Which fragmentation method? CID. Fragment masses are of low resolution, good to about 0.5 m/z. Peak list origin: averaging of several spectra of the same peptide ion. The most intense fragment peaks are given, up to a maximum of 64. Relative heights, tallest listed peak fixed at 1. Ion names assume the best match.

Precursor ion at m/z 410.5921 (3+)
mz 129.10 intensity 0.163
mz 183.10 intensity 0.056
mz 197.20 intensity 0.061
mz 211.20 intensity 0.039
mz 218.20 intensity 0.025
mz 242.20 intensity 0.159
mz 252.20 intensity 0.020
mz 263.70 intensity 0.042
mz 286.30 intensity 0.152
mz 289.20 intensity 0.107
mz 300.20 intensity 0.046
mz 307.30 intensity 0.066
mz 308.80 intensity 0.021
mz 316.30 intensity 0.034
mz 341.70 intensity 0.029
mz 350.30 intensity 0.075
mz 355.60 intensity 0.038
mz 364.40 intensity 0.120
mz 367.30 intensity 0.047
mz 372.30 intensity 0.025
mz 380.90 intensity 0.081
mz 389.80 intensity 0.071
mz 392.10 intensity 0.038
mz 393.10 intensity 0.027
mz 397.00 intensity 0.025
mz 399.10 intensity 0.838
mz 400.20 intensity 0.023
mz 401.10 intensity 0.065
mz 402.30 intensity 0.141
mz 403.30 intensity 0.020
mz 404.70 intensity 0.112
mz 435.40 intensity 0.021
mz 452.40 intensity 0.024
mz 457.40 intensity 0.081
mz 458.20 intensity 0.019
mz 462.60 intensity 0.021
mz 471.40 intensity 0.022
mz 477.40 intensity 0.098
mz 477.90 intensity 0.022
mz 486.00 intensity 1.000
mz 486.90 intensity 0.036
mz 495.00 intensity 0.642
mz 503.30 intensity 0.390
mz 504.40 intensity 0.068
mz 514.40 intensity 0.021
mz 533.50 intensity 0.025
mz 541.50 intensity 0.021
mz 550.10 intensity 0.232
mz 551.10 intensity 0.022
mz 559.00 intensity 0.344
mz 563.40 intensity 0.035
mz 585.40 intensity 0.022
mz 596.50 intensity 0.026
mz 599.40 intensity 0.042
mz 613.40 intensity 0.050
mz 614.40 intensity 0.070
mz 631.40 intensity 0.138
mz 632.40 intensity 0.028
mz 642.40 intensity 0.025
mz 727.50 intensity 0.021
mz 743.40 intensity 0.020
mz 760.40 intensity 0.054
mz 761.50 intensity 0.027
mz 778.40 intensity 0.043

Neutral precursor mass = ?
The value is 1228.754 Da, the product of (m/z − 1.00728) and 3.

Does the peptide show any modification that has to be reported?
No, there is none to report.

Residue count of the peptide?
11 residues.

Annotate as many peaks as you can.
y2 (218.20) | y3 (289.20) | y4 (402.30) | y5 (503.30) | y5++ (252.20) | y6 (631.40) | y6++ (316.30) | y7 (778.40) | y7++ (389.80) | y9++ (495.00) | y10++ (559.00) | b2 (242.20) | b4 (452.40) | b5 (599.40) | b5++ (300.20) | b6 (727.50) | b6++ (364.40) | b8++ (471.40) | y1-H2O (129.10) | y7-H2O++ (380.90) | y9-H2O++ (486.00) | parent-H2O+++ (404.70) | y4 13C (403.30) | y5 13C (504.40) | y6 13C (632.40)

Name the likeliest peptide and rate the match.
IKPIFQTLAAK (prob. 99%)

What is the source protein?
6-phosphogluconate dehydrogenase, decarboxylating (SPBC660.16, P78812), residues 156 to 166.

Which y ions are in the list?
y2, y3, y4, y5, y6, y7, y9 and y10.

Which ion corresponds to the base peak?
m/z 486.00 is identified as y9-H2O++, representing the last 9 residues (PIFQTLAAK), charge 2+ after loss of water.